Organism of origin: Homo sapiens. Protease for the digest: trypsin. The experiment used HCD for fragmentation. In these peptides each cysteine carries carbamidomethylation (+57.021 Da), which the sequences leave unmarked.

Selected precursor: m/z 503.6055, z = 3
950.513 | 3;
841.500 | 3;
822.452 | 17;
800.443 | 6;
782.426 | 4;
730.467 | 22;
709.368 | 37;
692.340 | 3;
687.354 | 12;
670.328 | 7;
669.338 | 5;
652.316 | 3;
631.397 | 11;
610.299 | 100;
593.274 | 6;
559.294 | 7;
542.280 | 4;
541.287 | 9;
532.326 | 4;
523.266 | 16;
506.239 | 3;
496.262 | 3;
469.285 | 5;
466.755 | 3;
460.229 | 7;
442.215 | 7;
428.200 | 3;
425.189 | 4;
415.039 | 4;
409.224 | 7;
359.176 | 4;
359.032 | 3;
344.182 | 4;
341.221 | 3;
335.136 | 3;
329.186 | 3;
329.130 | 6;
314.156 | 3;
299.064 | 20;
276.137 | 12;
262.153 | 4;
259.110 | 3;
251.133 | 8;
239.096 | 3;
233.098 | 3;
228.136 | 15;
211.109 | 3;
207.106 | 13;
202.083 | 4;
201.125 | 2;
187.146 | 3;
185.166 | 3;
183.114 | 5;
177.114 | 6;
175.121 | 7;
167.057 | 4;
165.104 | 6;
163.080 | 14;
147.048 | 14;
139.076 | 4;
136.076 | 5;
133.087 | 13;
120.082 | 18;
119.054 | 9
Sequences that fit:
- LNMTVQLVSNFSR, probability 99%
Calculated monoisotopic mass: 1507.7817 Da | Error: +8.6 ppm | Bond coverage: 11 of 12 | Protein's organism: Homo sapiens
Identified fragments:
950.513 | 3 y8;
841.500 | 3 n/a;
822.452 | 17 y7;
800.443 | 6 b7;
782.426 | 4 b7-H2O;
730.467 | 22 n/a;
709.368 | 37 y6;
692.340 | 3 y6-NH3;
687.354 | 12 b6;
670.328 | 7 b6-NH3;
669.338 | 5 b6-H2O;
652.316 | 3 n/a;
631.397 | 11 n/a;
610.299 | 100 y5;
593.274 | 6 y5-NH3;
559.294 | 7 b5;
542.280 | 4 n/a;
541.287 | 9 b5-H2O;
532.326 | 4 n/a;
523.266 | 16 y4;
506.239 | 3 y4-NH3;
496.262 | 3 n/a;
469.285 | 5 n/a;
466.755 | 3 y8-H2O^2+;
460.229 | 7 b4;
442.215 | 7 b4-H2O;
428.200 | 3 n/a;
425.189 | 4 n/a;
415.039 | 4 n/a;
409.224 | 7 y3;
359.176 | 4 b3;
359.032 | 3 n/a;
344.182 | 4 n/a;
341.221 | 3 int VQL;
335.136 | 3 n/a;
329.186 | 3 int TVQ;
329.130 | 6 n/a;
314.156 | 3 n/a;
299.064 | 20 n/a;
276.137 | 12 n/a;
262.153 | 4 y2;
259.110 | 3 n/a;
251.133 | 8 n/a;
239.096 | 3 n/a;
233.098 | 3 int MT;
228.136 | 15 b2;
211.109 | 3 b2-NH3;
207.106 | 13 n/a;
202.083 | 4 int SN;
201.125 | 2 int TV;
187.146 | 3 n/a;
185.166 | 3 n/a;
183.114 | 5 int TV-H2O;
177.114 | 6 n/a;
175.121 | 7 y1;
167.057 | 4 n/a;
165.104 | 6 n/a;
163.080 | 14 n/a;
147.048 | 14 n/a;
139.076 | 4 n/a;
136.076 | 5 n/a;
133.087 | 13 n/a;
120.082 | 18 imm(F);
119.054 | 9 n/a